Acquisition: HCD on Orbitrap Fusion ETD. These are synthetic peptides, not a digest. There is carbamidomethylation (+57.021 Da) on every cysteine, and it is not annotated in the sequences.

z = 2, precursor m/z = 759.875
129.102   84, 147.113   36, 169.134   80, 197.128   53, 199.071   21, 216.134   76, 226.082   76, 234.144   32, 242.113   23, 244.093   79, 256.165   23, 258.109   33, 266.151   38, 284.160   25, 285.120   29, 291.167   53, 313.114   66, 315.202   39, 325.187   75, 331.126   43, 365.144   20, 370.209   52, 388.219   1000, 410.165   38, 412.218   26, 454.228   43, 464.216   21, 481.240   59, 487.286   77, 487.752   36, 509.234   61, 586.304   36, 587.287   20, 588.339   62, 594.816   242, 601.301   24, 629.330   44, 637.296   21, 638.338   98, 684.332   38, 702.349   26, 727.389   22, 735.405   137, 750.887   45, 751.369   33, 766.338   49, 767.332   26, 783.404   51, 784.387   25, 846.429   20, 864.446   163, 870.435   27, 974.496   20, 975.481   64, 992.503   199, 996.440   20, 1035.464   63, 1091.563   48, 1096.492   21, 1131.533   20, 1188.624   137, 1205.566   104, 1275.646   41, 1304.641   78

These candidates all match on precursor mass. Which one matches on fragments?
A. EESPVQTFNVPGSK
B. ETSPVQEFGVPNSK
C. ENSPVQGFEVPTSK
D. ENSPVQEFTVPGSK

Answer: D
For the b and y ions, the match counts are 6 for A, 3 for B, 11 for C and 17 for D.

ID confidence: 99%
What each peak is: 129.102 is y1-H2O; 147.113 is y1; 169.134 is internal PV-CO; 197.128 is internal PV; 216.134 is y2-H2O; 226.082 is b2-H2O; 234.144 is y2; 242.113 is internal PGS; 244.093 is b2; 258.109 is internal QE; 266.151 is internal SPV-H2O; 284.160 is internal SPV; 291.167 is y3; 313.114 is b3-H2O; 325.187 is internal PVQ; 331.126 is b3; 370.209 is y4-H2O; 388.219 is y4; 410.165 is b4-H2O; 412.218 is internal SPVQ; 454.228 is internal PVQE; 487.286 is y5; 487.752 is y9-H2O++; 509.234 is b5-H2O; 586.304 is y11-NH3++; 588.339 is y6; 594.816 is y11++; 601.301 is internal PVQEF; 629.330 is y12-H2O++; 637.296 is b6-H2O; 638.338 is y12++; 702.349 is internal PVQEFT; 735.405 is y7; 751.369 is precursor-NH3++; 766.338 is b7-H2O; 767.332 is b7-H2O 13C; 846.429 is y8-H2O; 864.446 is y8; 974.496 is y9-H2O; 975.481 is y9-NH3; 992.503 is y9; 1091.563 is y10; 1131.533 is b10; 1188.624 is y11; 1275.646 is y12